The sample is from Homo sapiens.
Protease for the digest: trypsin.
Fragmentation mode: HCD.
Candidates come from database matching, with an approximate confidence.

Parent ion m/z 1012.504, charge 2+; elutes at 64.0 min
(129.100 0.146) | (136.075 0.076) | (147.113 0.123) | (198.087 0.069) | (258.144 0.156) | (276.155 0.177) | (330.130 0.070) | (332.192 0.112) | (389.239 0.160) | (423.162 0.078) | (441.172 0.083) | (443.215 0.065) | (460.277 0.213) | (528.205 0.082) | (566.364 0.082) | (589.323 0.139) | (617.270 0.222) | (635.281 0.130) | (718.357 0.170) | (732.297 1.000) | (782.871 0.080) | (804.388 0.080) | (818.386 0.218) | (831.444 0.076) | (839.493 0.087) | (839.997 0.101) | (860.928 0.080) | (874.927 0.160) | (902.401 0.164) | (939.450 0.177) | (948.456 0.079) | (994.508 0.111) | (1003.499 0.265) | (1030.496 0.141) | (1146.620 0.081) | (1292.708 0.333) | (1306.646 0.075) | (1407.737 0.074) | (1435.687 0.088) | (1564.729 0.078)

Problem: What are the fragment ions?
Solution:
732.297: b6
1292.708: y11
1003.499: parent-H2O^2
617.270: b5
818.386: b14^2
460.277: y4
276.155: y2
939.450: b16^2
718.357: y6
902.401: b8
389.239: y3
874.927: b15^2
258.144: y2-H2O
129.100: y1-H2O
1030.496: b9
589.323: y5
147.113: y1
994.508: y8
1435.687: b12
782.871: b13^2
1564.729: b13
136.075: imm Y
831.444: y7
1306.646: b11
1407.737: y12
330.130: internal-EEA
443.215: internal-IEEA

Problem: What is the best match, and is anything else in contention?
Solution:
#1 AMREEN[Deamidated]GLKYIEEAIEK (high, 99%)

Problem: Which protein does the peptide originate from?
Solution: Glutamine synthetase (GLUL, P15104), residues 260 to 276.

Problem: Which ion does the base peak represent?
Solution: The peak at m/z 732.297 is b6: the first 6 residues (AMREEN), charge 1+.

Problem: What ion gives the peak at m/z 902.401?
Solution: The peak at m/z 902.401 is b8: the first 8 residues (AMREENGL), charge 1+.